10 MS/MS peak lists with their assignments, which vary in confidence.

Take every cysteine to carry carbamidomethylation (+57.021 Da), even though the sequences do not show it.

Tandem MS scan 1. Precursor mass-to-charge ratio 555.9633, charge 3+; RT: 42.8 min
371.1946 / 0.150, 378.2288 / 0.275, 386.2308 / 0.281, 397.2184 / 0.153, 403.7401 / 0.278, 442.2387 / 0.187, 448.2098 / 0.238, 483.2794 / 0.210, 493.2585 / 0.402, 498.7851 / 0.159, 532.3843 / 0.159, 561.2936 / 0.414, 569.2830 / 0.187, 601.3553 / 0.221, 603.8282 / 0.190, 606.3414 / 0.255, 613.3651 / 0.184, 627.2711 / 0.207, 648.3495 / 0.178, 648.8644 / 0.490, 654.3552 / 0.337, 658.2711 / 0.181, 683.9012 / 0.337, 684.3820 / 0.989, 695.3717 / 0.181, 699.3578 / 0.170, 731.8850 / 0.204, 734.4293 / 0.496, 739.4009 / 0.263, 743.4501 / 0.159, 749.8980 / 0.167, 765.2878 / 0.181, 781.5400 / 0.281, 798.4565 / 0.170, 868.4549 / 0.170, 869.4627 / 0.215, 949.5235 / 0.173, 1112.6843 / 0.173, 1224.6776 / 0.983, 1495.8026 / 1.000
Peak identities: 448.2098 = y4, 561.2936 = y5, 868.4549 = y8, 498.7851 = y9^2, 1224.6776 = y11, 648.3495 = y12^2, 1495.8026 = y14, 371.1946 = b4, 442.2387 = b5, 798.4565 = b8, 869.4627 = b9, 731.8850 = b14^2, 603.8282 = y11-H2O^2, 739.4009 = y14-H2O^2
Best match: GLEAALDKAVHLEDGK - 99%
Intensity explained: 39%
Bonds covered: 9 of 15
Observed mass: 1664.868 Da

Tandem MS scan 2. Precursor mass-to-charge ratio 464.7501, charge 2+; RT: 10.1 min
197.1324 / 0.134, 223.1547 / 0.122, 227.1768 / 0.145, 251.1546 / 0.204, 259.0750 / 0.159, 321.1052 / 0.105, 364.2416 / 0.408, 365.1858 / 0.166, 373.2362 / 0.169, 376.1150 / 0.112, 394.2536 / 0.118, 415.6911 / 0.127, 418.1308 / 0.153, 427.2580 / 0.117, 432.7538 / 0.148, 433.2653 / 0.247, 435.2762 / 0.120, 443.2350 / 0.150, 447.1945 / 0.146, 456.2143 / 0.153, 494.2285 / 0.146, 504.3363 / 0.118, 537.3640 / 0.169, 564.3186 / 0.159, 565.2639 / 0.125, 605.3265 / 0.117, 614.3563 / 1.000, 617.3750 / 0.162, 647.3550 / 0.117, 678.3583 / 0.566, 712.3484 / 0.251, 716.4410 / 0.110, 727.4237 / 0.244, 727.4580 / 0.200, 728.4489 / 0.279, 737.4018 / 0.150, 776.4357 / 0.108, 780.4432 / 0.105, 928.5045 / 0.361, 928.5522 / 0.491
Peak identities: 365.1858 = y3, 494.2285 = y4, 565.2639 = y5, 678.3583 = y6, 251.1546 = b2, 364.2416 = b3, 435.2762 = b4, 564.3186 = b5, 614.3563 = y6-CH4SO, 647.3550 = b6-CH4SO, 223.1547 = a2, 432.7538 = precursor-CH4SO^2, 928.5045 = precursor, 427.2580 = internal-ILAE
Best match: HILAEM(+15.99)AK - 99%
Intensity explained: 46%
Bonds covered: 4 of 7
Observed mass: 927.486 Da

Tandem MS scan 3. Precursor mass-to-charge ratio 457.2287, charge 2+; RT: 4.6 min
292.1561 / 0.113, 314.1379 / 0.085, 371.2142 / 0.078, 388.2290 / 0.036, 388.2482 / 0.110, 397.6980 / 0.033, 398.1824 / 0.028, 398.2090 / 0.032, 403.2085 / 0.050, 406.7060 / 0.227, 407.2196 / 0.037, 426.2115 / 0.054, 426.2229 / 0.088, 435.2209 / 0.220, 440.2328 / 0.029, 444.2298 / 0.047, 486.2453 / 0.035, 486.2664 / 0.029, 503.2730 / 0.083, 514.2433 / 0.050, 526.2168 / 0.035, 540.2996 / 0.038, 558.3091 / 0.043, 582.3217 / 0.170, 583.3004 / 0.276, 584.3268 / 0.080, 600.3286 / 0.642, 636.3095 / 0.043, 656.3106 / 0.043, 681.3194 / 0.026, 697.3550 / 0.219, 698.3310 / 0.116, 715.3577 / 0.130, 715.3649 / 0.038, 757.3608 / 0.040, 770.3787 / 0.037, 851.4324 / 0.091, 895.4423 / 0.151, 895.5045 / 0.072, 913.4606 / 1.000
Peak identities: 388.2482 = y3, 503.2730 = y4, 600.3286 = y5, 715.3577 = y6, 406.7060 = y7^2, 314.1379 = b3, 526.2168 = b5, 371.2142 = y3-NH3, 486.2453 = y4-NH3, 582.3217 = y5-H2O, 583.3004 = y5-NH3, 292.1561 = y5-NH3^2, 697.3550 = y6-H2O, 698.3310 = y6-NH3, 397.6980 = y7-H2O^2, 913.4606 = precursor, 426.2115 = internal-PDGR
Best match: TPDPDGRR - 99%
Intensity explained: 72%
Bonds covered: 5 of 7
Observed mass: 912.443 Da

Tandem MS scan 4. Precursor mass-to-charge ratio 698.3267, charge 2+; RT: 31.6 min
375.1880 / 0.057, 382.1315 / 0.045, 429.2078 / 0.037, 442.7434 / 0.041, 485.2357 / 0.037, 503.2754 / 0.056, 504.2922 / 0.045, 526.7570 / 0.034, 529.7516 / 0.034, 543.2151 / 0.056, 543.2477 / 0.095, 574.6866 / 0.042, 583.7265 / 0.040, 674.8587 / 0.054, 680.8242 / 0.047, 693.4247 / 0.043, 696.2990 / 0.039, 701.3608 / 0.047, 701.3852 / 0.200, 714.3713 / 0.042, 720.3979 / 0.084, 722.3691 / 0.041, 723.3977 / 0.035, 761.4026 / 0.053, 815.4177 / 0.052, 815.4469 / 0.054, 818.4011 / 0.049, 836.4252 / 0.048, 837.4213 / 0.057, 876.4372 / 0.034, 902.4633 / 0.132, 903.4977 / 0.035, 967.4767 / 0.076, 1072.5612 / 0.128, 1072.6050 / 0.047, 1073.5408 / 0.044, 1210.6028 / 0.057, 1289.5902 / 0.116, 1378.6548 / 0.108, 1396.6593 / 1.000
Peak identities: 701.3852 = y6, 815.4177 = y7, 902.4633 = y8, 1072.5612 = y10
Best match: YCGISNPACVVR - 90%
Intensity explained: 15%
Bonds covered: 4 of 11
Observed mass: 1394.639 Da

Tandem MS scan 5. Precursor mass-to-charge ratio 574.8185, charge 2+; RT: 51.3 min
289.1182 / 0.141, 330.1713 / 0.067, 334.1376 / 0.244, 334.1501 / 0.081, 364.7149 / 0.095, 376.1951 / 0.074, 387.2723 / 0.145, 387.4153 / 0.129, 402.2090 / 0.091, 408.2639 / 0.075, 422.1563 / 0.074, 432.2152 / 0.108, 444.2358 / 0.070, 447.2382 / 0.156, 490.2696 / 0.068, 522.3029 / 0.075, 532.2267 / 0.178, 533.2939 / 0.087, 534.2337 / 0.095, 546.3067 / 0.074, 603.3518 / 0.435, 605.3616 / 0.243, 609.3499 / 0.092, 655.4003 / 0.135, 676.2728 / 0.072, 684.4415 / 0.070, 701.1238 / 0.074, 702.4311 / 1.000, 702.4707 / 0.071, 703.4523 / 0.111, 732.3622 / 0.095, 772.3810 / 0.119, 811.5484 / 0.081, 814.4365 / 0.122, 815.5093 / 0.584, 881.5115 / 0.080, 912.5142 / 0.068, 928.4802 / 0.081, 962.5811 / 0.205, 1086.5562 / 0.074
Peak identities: 387.2723 = y3, 603.3518 = y5, 702.4311 = y6, 815.5093 = y7, 408.2639 = y7^2, 962.5811 = y8, 334.1376 = b3, 546.3067 = b5, 330.1713 = internal-SEL
Best match: DAFLVSELVR - 90%
Intensity explained: 48%
Bonds covered: 5 of 9
Observed mass: 1147.622 Da

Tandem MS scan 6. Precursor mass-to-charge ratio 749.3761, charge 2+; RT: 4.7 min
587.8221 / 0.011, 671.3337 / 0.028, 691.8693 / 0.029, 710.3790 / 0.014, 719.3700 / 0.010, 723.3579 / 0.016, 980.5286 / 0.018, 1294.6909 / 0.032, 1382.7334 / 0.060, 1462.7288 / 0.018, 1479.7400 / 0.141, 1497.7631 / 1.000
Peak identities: 980.5286 = y8, 587.8221 = y10^2, 1382.7334 = y12, 691.8693 = y12^2
Best match: DAHGHHAQEALRR - 90%
Intensity explained: 9%
Bonds covered: 3 of 12
Observed mass: 1496.738 Da

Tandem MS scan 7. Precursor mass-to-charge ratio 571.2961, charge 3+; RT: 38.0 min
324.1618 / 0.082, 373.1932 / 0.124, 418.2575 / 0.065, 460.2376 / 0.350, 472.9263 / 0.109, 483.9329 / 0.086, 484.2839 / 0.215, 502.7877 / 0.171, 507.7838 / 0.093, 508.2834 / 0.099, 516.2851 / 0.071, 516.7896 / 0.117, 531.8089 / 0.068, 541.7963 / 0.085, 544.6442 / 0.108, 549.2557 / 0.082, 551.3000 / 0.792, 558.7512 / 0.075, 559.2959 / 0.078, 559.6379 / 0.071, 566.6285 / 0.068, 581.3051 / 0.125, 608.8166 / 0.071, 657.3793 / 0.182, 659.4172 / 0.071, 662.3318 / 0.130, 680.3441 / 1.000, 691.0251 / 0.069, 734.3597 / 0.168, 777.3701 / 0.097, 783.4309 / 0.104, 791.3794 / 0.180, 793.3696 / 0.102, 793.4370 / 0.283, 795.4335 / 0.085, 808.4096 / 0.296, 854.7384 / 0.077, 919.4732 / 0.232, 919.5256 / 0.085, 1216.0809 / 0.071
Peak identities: 551.3000 = y5, 680.3441 = y6, 793.4370 = y7, 734.3597 = b6, 791.3794 = b7, 919.4732 = b8, 460.2376 = b8^2, 581.3051 = b10^2, 662.3318 = y6-H2O
Best match: FDDRVTGKLEAFASR - 90%
Intensity explained: 51%
Bonds covered: 5 of 14
Observed mass: 1710.866 Da

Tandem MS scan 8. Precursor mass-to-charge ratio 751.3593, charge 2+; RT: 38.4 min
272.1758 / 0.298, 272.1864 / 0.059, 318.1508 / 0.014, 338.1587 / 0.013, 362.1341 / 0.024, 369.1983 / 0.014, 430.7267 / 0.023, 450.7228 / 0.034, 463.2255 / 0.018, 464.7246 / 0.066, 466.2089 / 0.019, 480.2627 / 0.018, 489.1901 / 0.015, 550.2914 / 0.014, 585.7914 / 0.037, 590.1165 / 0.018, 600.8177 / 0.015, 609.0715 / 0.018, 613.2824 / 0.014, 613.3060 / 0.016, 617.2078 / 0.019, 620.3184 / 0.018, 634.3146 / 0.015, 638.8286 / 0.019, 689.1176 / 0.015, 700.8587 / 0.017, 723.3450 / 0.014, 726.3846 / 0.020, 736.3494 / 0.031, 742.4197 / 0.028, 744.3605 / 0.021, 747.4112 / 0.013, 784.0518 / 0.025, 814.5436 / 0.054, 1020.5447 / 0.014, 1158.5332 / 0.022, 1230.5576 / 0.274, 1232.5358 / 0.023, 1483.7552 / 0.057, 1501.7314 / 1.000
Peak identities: 272.1758 = y2, 1230.5576 = b10
Best match: RDYAFVEFSDPR - 60%
Observed mass: 1500.704 Da

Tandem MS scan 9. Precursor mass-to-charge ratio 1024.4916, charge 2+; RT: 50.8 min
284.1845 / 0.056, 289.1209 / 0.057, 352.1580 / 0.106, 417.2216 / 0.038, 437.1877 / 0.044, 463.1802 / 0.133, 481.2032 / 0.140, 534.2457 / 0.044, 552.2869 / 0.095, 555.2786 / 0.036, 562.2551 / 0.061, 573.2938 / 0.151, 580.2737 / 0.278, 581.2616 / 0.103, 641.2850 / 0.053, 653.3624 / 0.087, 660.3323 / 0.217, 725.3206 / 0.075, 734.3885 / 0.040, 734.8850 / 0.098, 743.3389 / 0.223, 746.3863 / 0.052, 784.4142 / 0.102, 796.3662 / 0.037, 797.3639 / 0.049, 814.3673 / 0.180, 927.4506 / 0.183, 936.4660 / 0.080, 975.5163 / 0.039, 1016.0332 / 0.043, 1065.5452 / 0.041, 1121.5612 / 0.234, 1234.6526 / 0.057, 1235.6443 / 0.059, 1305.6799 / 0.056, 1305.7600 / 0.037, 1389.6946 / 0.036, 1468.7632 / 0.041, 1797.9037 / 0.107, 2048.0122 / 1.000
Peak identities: 573.2938 = y5, 660.3323 = y6, 936.4660 = y8, 1121.5612 = y10, 1234.6526 = y11, 1305.6799 = y12, 1468.7632 = y13, 734.8850 = y13^2, 784.4142 = y14^2, 1797.9037 = y16, 352.1580 = b3, 481.2032 = b4, 580.2737 = b5, 743.3389 = b6, 814.3673 = b7, 927.4506 = b8, 555.2786 = y5-H2O, 463.1802 = b4-H2O, 562.2551 = b5-H2O, 725.3206 = b6-H2O, 796.3662 = b7-H2O, 2048.0122 = precursor
Best match: SYTEVYALGQYISMSAHK - 90%
Intensity explained: 79%
Bonds covered: 10 of 17
Observed mass: 2046.969 Da

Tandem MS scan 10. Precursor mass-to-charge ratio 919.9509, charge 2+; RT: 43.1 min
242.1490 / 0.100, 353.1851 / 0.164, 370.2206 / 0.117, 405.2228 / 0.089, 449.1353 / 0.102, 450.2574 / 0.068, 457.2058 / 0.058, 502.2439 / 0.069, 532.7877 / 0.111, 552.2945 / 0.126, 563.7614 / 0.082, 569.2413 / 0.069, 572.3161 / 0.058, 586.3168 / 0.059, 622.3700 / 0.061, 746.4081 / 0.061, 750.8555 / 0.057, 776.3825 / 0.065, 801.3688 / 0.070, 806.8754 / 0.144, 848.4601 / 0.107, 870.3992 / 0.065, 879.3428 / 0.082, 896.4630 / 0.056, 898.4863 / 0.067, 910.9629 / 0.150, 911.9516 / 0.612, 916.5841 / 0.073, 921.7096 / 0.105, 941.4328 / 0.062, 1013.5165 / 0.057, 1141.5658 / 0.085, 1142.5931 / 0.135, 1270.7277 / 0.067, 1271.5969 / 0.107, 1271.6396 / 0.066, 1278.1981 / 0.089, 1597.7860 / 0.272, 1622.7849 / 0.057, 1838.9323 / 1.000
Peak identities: 1141.5658 = y9, 242.1490 = b2, 941.4328 = b8, 353.1851 = b3-NH3
Best match: QIQAQEQDFETFNLK - 60%
Observed mass: 1837.887 Da

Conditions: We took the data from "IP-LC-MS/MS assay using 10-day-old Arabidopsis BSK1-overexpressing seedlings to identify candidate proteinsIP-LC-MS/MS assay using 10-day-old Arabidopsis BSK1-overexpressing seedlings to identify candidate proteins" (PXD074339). Source species: Arabidopsis thaliana. Conditions of this sample: material: seedlings; time: 10 days; extract: anti-GFP immunoprecipitation. The digest was prepared with trypsin. Spectra were recorded on timsTOF Pro using CID fragmentation.